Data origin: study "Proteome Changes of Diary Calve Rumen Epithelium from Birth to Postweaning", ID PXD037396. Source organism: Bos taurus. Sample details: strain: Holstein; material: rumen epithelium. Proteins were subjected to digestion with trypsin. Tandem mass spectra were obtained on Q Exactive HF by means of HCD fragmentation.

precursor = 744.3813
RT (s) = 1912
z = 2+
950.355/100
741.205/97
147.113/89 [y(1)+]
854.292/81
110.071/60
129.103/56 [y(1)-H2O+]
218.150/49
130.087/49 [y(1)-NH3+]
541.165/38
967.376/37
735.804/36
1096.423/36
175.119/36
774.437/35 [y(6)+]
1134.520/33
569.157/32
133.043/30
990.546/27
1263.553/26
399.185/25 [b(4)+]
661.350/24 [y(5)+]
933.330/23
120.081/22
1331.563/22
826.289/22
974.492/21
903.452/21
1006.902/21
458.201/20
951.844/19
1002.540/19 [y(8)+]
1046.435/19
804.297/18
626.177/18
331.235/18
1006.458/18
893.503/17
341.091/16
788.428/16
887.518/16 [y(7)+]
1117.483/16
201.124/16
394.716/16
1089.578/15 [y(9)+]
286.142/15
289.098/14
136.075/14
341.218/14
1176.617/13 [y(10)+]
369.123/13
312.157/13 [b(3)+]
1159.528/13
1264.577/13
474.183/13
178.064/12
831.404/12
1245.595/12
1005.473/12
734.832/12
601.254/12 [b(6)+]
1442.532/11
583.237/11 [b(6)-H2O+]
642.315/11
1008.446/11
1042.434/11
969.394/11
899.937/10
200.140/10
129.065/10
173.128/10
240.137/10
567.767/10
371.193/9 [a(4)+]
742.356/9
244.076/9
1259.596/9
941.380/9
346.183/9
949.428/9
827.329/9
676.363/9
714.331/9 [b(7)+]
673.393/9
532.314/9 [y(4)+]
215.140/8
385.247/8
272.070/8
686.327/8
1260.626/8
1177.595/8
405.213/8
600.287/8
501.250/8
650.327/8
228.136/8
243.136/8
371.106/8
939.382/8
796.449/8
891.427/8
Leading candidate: (-17.03)-QSLSSDIIEEQKK
Match confidence: very strong
Formula: C63H106N16O25
Calculated mass: 1486.7515 Da
Precursor mass error: -2.3 ppm
Intensity explained: 20%
Backbone bonds with an ion: 8 of 12
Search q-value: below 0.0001
Source protein: Ribosyldihydronicotinamide dehydrogenase [quinone] (NQO2, Q3SZT2)
Residues: 79-91
Organism: Bos taurus
Order taken from the database: Q1-L3, E10-K12